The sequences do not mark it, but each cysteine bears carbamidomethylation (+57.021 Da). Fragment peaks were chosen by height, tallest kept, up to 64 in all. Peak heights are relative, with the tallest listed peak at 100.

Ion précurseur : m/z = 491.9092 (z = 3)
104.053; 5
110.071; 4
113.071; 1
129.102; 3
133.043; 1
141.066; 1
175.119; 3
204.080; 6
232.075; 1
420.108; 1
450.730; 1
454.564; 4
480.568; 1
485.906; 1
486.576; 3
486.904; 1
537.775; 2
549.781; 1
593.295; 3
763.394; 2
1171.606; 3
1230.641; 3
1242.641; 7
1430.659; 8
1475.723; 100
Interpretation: CAAGTLHNLSHHR 90%
Modified residues: only the fixed ones | Precursor error: +0.2 ppm | Organism: Nematostella vectensis
Identified fragments: 175.119 [y1+] | 763.394 [y6+] | 450.730 [y7++] | 1171.606 [y10+] | 1242.641 [y11+] | 232.075 [b2+] | 133.043 [a1+] | 204.080 [a2+] | 485.906 [precursor-H2O+++] | 110.071 [Imm-H]

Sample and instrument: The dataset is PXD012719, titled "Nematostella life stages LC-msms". Taxonomy: Nematostella vectensis. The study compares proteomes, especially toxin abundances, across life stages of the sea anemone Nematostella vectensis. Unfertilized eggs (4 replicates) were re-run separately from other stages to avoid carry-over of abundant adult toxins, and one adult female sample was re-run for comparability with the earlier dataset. Protease used: trypsin. For these measurements the instrument was Q Exactive. The software merged each recognised isotope cluster into one peak at charge 1.